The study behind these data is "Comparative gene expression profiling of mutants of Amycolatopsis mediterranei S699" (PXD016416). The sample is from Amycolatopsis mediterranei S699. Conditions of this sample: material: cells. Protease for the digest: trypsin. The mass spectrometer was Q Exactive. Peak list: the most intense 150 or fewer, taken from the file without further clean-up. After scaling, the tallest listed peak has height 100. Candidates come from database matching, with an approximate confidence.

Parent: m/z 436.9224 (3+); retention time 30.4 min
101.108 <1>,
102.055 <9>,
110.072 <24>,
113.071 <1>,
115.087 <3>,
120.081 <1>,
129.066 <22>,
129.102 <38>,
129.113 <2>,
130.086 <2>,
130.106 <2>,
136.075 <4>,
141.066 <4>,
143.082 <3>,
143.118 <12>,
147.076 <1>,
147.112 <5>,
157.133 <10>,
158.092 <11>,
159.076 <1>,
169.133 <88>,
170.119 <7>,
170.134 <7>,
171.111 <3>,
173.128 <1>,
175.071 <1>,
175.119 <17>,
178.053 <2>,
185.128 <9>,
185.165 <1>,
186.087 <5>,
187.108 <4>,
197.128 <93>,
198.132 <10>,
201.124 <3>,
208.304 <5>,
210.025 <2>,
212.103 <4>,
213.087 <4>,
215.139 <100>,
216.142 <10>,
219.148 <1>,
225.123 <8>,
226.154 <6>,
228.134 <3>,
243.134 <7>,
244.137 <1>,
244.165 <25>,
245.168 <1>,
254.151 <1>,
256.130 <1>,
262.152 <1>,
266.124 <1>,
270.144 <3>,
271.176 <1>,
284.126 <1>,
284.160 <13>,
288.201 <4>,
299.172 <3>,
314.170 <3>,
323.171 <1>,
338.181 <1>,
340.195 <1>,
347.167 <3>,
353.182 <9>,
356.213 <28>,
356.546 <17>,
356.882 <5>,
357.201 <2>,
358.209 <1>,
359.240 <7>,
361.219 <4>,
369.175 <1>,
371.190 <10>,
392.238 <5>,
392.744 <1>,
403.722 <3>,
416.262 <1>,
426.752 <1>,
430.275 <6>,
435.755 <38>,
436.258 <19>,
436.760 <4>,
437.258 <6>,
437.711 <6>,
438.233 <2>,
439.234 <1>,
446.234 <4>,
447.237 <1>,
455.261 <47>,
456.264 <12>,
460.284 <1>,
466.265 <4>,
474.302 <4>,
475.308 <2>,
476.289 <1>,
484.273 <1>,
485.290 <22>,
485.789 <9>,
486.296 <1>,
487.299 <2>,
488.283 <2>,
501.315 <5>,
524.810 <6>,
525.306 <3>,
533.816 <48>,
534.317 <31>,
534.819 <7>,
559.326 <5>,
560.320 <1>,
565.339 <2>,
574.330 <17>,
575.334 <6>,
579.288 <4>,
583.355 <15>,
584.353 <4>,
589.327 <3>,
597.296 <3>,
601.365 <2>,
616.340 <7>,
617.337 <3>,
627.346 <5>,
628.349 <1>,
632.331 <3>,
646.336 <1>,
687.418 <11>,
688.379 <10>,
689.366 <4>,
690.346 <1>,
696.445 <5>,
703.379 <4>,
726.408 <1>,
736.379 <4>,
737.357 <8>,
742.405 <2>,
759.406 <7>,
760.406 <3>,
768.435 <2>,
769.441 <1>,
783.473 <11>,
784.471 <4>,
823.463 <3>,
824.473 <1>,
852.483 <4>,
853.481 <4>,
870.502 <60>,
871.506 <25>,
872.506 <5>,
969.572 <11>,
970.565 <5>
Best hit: EIPVSSIKPNPK, probability 99%
Modifications: none
Formula: C59H101N15O18
Precursor mass error: +0.4 ppm
Backbone bonds with an ion: 10 of 11
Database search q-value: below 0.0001
Protein: Chromosome partitioning protein ParB (RAM_47990, A0A9R0P7Y0)
Location: 66-77
Measured neutral mass: 1307.745 Da
Order not fixed by the main ion series: E1-I2
Annotated peaks: a(2) at 215.139 | y(8) at 870.502 | y(10)++ at 533.816 | y(4) at 455.261 | y(1)-H2O at 129.102 | y(10)++ iso1 at 534.317 | y(10)+++ at 356.213 | y(8) iso1 at 871.506 | y(2) at 244.165 | y(9)++ at 485.290 | y(10)+++ iso1 at 356.546 | y(5) at 583.355 | int. PVS at 284.160 | y(4) iso1 at 456.264 | y(9) at 969.572 | y(7) at 783.473 | int. PVSS at 371.190 | a(2) iso1 at 216.142 | a(1) at 102.055 | y(9)++ iso1 at 485.789 | b(2)-H2O at 225.123 | b(2) at 243.134 | y(10)++ iso2 at 534.819 | y(10)-H2O++ at 524.810 | y(2)-H2O at 226.154 | y(10)+++ iso2 at 356.882 | y(6) at 696.445 | y(8) iso2 at 872.506 | y(1) at 147.112 | y(7)++ at 392.238 | y(7) iso1 at 784.471 | y(5) iso1 at 584.353 | y(4)++ at 228.134 | y(1)-NH3 at 130.086 | y(1)-H2O iso1 at 130.106 | y(8)-H2O++ at 426.752 | y(9)-H2O++ at 476.289 | y(3) at 358.209 | b(7) at 726.408 | y(2) iso1 at 245.168 | int. PVSSI at 484.273 | y(7)++ iso1 at 392.744 | y(9)++ iso2 at 486.296 | immonium K at 101.108 | b(2) iso1 at 244.137 | y(3)-H2O at 340.195
Looks chimeric with: NALSAQLR, charge 2, m/z 436.75; its peaks: y(1) at 175.119 | b(2) at 186.087 | y(2) at 288.201 | b(3) at 299.172 | y(3) at 416.262 | y(4) at 487.299 | y(5) at 574.330 | y(6) at 687.418